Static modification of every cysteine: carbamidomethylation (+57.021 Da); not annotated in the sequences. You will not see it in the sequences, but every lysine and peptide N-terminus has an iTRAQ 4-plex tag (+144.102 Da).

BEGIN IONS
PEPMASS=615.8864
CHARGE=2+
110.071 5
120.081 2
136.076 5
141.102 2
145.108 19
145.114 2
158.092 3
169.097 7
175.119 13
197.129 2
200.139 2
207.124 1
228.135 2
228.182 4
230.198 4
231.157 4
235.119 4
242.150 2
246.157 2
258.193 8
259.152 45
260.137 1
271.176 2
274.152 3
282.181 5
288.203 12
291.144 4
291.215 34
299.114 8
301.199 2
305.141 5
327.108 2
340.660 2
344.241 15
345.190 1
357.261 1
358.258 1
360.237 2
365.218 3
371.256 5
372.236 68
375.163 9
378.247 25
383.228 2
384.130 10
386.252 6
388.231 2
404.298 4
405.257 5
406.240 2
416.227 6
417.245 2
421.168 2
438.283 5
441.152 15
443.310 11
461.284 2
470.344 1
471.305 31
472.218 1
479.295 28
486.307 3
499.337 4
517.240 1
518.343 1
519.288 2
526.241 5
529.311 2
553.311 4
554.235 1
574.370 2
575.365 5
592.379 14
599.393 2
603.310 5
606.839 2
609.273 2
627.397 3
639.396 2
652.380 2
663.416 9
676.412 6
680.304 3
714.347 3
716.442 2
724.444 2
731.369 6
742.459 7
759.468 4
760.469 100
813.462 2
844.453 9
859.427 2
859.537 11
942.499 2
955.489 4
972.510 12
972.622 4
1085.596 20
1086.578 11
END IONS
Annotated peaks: 291.215 = y1 +K, 378.247 = y2 +S, 479.295 = y3 +T, 592.379 = y4 +L, 663.416 = y5 +A, 760.469 = y6 +P, 859.537 = y7 +V, 972.622 = y8 +I, 259.152 = b1 +N, 372.236 = b2 +I, 471.305 = b3 +V, 639.396 = b5 +PA, 360.237 = y2-H2O, 461.284 = y3-H2O, 574.370 = y4-H2O, 742.459 = y6-H2O, 231.157 = a1, 344.241 = a2, 443.310 = a3, 141.102 = internal PA-CO, 169.097 = internal PA, 197.129 = internal VP, 282.181 = internal PAL, 383.228 = internal PALT, 145.108 = cleaved tag
Putative IDs:
1. NIVPALTSK - 0.99
Modified residues: only the fixed ones
Error: -0.4 ppm
Matched intensity: 59%
Cleavages seen: 8 of 8
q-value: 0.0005
Neutral mass: 1229.758 Da
Residues whose order the peaks leave open: none

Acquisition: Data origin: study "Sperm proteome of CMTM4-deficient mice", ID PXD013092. The sample derives from Mus musculus. Sample conditions: material: sperm; itraq mix: Cmtm4 knockout and wild type. Proteolysis: trypsin. Data acquired on Q Exactive.